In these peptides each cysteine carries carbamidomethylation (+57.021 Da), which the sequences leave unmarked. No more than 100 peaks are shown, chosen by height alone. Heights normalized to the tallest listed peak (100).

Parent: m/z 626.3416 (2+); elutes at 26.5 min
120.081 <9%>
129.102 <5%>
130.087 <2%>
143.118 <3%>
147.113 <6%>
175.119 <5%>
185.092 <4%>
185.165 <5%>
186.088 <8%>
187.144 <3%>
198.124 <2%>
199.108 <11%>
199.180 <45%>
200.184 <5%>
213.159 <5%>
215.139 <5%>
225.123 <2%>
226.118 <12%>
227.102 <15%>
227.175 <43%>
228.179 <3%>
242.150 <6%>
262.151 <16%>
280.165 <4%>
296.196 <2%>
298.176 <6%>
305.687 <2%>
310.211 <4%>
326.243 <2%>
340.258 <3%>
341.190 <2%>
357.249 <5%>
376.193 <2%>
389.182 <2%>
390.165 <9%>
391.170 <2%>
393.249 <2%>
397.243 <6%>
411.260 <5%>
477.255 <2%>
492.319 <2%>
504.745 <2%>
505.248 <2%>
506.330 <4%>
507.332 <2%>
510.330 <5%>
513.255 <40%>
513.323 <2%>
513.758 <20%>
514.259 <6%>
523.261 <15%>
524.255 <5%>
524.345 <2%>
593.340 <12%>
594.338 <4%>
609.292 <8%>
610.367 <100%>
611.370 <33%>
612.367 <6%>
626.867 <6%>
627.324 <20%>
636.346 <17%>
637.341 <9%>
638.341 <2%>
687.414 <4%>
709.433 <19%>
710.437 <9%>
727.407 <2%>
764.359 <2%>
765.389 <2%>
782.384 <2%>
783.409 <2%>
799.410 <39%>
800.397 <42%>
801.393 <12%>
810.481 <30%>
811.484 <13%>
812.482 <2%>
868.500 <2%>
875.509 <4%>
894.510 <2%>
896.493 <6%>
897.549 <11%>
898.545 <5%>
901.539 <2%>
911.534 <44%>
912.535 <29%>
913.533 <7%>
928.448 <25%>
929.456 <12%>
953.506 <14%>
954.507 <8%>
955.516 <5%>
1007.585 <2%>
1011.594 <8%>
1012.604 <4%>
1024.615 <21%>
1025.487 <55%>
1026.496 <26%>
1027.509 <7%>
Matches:
  ILPQ[+0.9840]YIFNSR (prob. 0.99)
Elemental formula: C59H90N14O16
Mass error: +2.2 ppm
Bond coverage: 8 of 9
Protein: Eukaryotic translation initiation factor 5B (EIF5B, O60841)
Protein positions: 1096-1105
Taxon: Homo sapiens
Observed mass: 1250.669 Da
Order taken from the database: none
Annotated peaks: 120.081 -> F immonium, 175.119 -> y1, 199.180 -> a2, 200.184 -> a2 M+1, 227.175 -> b2, 228.179 -> b2 M+1, 262.151 -> y2, 376.193 -> y3, 390.165 -> internal PQ[+0.9840]Y, 391.170 -> internal PQ[+0.9840]Y M+1, 504.745 -> y8-NH3++, 505.248 -> y4-H2O, 513.255 -> y8++, 513.758 -> y8++ M+1, 514.259 -> y8++ M+2, 523.261 -> y4, 636.346 -> y5, 764.359 -> internal PQ[+0.9840]YIFN, 782.384 -> y6-NH3, 799.410 -> y6, 928.448 -> y7, 929.456 -> y7 M+1

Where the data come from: This sample is of Homo sapiens origin. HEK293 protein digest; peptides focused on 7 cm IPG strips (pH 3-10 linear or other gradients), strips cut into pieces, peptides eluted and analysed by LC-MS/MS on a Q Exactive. Recorded for this sample: run type: fraction series; strain: HEK293; material: cells; fraction: 20. The digesting enzyme was trypsin. Tandem mass spectra were obtained by HCD.